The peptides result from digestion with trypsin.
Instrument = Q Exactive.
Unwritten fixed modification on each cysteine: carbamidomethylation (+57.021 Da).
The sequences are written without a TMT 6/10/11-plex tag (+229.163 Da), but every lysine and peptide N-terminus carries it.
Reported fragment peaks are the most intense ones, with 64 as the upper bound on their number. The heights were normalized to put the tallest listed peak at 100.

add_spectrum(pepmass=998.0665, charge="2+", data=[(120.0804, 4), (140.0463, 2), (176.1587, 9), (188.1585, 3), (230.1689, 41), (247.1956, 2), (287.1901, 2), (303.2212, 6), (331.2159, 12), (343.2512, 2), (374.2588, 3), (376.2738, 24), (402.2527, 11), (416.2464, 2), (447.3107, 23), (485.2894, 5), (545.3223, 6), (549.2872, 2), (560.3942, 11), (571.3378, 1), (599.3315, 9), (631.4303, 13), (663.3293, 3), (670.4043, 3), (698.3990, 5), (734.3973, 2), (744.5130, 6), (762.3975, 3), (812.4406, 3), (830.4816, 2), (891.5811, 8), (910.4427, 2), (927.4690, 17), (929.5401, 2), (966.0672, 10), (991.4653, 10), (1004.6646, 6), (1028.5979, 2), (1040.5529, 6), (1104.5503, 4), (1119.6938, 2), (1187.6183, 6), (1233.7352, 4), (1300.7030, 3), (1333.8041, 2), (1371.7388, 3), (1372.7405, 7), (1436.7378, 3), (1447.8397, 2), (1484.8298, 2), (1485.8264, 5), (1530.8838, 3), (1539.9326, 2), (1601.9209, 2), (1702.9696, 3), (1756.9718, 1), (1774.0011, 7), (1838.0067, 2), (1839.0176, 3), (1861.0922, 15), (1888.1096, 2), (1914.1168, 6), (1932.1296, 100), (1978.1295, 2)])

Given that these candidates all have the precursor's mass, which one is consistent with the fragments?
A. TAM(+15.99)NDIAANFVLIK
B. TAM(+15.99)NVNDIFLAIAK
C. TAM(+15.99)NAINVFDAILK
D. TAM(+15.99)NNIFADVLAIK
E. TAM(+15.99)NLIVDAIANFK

Chosen: B (TAM(+15.99)NVNDIFLAIAK). Matched b and y ions stand at 5 for A, 16 for B, 5 for C, 6 for D and 5 for E.

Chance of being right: 99%
Interpreted peaks:
376.2738  y_1
447.3107  y_2
560.3942  y_3
631.4303  y_4
744.5130  y_5
891.5811  y_6
1004.6646  y_7
1119.6938  y_8
1233.7352  y_9
331.2159  b_1
402.2527  b_2
549.2872  b_3
663.3293  b_4
762.3975  b_5
991.4653  b_7
1104.5503  b_8
485.2894  b_3-CH4SO
599.3315  b_4-CH4SO
698.3990  b_5-CH4SO
812.4406  b_6-CH4SO
927.4690  b_7-CH4SO
1040.5529  b_8-CH4SO
1187.6183  b_9-CH4SO
1300.7030  b_10-CH4SO
1371.7388  b_11-CH4SO
1484.8298  b_12-CH4SO
303.2212  a_1
374.2588  a_2
734.3973  a_5
966.0672  p-CH4SO(2+)
120.0804  immonium F
230.1689  intact tag